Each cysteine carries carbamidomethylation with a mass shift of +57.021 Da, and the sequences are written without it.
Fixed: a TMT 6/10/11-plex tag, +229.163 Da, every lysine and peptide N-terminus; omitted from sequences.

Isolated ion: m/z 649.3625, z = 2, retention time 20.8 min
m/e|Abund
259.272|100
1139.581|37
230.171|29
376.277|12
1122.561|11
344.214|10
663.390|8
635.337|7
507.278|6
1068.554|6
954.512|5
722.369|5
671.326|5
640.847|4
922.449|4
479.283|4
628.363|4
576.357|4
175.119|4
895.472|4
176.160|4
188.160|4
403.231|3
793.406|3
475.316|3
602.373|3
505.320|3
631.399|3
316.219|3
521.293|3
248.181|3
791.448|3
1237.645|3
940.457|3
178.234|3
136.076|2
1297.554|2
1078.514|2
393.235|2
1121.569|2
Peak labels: y1 376.28 | y2 505.32 | y3 576.36 | y4 663.39 | y5 791.45 | y6 954.51 | b1 344.21 | b2 507.28 | b3 635.34 | b4 722.37 | b5 793.41 | b6 922.45 | a1 316.22 | a2 479.28 | p-17^2 640.85 | imm. Y 136.08 | intact tag 230.17
Best match: NYQSAEK
Reliability: 99%
PTMs: only the fixed ones; Calculated monoisotopic mass: 1296.7080 Da; Precursor error: +1.9 ppm; Backbone bonds with an ion: 6 of 6; From protein: Uncharacterized protein YlbL (ylbL, O34470); Protein positions: 158-164; Species: Bacillus subtilis; Observed mass: 1296.710 Da

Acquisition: Organism(s): Bacillus subtilis PY79. Enzyme used for proteolysis: trypsin. These spectra were measured on Orbitrap Fusion.